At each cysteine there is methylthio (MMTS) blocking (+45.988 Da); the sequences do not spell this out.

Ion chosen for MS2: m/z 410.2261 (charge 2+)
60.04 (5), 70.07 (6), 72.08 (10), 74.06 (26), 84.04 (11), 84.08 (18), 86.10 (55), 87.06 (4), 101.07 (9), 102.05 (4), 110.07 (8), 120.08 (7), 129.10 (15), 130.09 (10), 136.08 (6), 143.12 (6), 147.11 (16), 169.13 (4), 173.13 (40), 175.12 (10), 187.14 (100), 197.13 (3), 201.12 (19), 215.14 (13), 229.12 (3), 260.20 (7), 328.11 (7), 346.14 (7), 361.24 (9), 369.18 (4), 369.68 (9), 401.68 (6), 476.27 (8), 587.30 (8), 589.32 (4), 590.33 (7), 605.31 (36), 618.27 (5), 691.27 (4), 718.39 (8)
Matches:
* TVEETIK (90%)
* LSEETIK (5%)
The fragments do not clearly separate these candidates.
Theoretical neutral mass: 818.4385 Da; Precursor mass error: -1.1 ppm; Explained intensity: 46%; Order taken from the database: none
Assignments under the best match: {"V immonium": 72.08, "a1": 74.06, "E-H2O immonium": 84.04, "K-NH3 immonium": 84.08, "L/I immonium": 86.10, "E immonium": 102.05, "y1-H2O": 129.10, "y1-NH3": 130.09, "y1": 147.11, "a2": 173.13, "b2": 201.12, "y2": 260.20, "y3": 361.24, "y6": 718.39}

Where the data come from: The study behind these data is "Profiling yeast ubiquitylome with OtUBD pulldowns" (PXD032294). Organism(s): Saccharomyces cerevisiae. Experimental condition: material: whole cell lysate, affinity pulldown eluate; medium: YPD; time: mid-exponential phase. Protease for the digest: trypsin. Acquisition was done on Q Exactive.